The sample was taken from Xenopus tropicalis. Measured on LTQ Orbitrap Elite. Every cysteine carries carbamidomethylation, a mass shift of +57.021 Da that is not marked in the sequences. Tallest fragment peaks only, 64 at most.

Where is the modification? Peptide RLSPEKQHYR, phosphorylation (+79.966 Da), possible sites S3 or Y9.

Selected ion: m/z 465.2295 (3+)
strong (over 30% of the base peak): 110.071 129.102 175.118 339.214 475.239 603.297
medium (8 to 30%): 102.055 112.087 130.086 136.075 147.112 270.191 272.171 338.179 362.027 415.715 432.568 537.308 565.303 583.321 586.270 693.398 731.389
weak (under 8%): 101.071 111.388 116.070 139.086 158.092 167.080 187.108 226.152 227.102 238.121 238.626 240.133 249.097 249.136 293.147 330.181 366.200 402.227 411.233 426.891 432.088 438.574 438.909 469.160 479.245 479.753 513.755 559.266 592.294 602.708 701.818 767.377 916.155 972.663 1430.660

The fragment evidence, y2+ at 338.179, y3+ at 475.239 and y4+ at 603.297, agrees with S3 but not with Y9. Modification site S3, peptide RLS[+79.9663]PEKQHYR.

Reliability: 99%
Fragment matches:
101.07 → Q immonium
102.06 → E immonium
110.07 → H immonium
112.09 → R-NH3 immonium
136.08 → Y immonium
158.09 → y1-NH3+
175.12 → y1+
227.10 → internal PE
238.12 → y3++
238.63 → y3++ 13C
270.19 → b2+
338.18 → y2+
339.21 → b3-H3PO4+
366.20 → y5++
411.23 → b7-H3PO4++
432.57 → p-H3PO4+++
475.24 → y3+
479.25 → y7++
479.75 → b8-H3PO4++
513.76 → y8-H3PO4++
565.30 → b5-H3PO4+
586.27 → y4-NH3+
603.30 → y4+
693.40 → b6-H3PO4+
731.39 → y5+